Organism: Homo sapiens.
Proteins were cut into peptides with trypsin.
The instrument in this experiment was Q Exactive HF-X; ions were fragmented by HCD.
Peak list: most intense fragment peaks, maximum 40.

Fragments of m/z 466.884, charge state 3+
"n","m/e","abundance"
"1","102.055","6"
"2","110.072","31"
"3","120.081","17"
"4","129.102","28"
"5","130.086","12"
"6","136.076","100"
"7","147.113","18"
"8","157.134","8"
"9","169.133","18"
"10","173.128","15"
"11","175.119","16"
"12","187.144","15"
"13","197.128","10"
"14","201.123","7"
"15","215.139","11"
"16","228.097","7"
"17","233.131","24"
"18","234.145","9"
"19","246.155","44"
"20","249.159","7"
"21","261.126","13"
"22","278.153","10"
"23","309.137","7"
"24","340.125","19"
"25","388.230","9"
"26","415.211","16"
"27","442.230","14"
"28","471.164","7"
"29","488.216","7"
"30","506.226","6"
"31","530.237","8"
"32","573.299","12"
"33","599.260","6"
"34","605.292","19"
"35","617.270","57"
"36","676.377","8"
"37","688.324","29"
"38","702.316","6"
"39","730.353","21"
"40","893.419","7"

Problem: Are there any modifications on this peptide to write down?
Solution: Yes, it has oxidation on M1.

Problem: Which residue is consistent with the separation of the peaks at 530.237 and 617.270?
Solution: gap=87.033; residue=serine (S); residue mass=87.032

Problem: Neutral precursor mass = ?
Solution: Result 1397.630 Da; calc: (m/z − 1.00728) × 3.

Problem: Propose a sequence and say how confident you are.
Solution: M(+15.99)LSSAYISDHMK - near certain

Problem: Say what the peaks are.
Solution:
* 110.072 = Imm-H
* 129.102 = y1-H2O
* 130.086 = y1-NH3
* 136.076 = Imm-Y
* 147.113 = y1
* 173.128 = LS-CO internal
* 197.128 = b2-CH4SO
* 201.123 = LS internal
* 233.131 = a2
* 261.126 = b2
* 278.153 = y2
* 309.137 = y5(2+)
* 340.125 = SDH internal
* 415.211 = y3
* 442.230 = b5-CH4SO
* 471.164 = SDHM internal
* 488.216 = b5-H2O
* 506.226 = b5
* 530.237 = y4
* 599.260 = y5-H2O
* 605.292 = b6-CH4SO
* 617.270 = y5
* 730.353 = y6
* 893.419 = y7

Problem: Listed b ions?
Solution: b2 and b5.

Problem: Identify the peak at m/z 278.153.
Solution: The ion y2 gives the peak at m/z 278.153; it corresponds to the last 2 residues (MK), charge 1+.

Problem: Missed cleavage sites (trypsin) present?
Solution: None were missed.

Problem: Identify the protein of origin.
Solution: Myc-associated zinc finger protein (MAZ, P56270), residues 400 to 411.